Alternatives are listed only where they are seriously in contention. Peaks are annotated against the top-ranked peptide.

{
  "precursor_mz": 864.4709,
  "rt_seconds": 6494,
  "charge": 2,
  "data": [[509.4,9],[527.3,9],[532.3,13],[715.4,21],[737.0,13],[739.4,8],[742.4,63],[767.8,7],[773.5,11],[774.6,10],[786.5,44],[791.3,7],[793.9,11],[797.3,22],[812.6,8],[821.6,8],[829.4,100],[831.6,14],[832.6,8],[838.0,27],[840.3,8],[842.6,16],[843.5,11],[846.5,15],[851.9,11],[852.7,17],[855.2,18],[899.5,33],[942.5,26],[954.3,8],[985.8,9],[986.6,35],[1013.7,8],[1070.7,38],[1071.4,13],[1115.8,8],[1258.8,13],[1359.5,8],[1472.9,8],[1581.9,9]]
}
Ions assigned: y_5+ = 532.3; y_7+ = 742.4; y_8+ = 829.4; y_9+ = 942.5; y_10+ = 1013.7; y_11+ = 1070.7; y_13+ = 1258.8; y_15+ = 1472.9; y_15++ = 737.0; b_5+ = 527.3; b_7+ = 715.4; b_9+ = 899.5; b_10+ = 986.6; b_16+ = 1581.9; b_5-H2O+ = 509.4; b_8+ or y_16++ = 786.5
ID: [Carbamidomethyl]-VVITGMGALSPIGNDVK - 75%
Precursor neutral mass: 1726.927 Da

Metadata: The sample material stems from Staphylococcus aureus subsp. aureus str. Newman. Experimental condition: strain: Newman; material: cells; medium: chemically defined medium without methionine; treatment: methionine addition after methionine deprivation; dose: 10 mM methionine; time: 60 min after methionine addition; method: Orbitrap Elite, label-free. Digestion was done with trypsin. Which fragmentation method? CID. Low-resolution MS/MS; allow 0.5 m/z on fragment masses.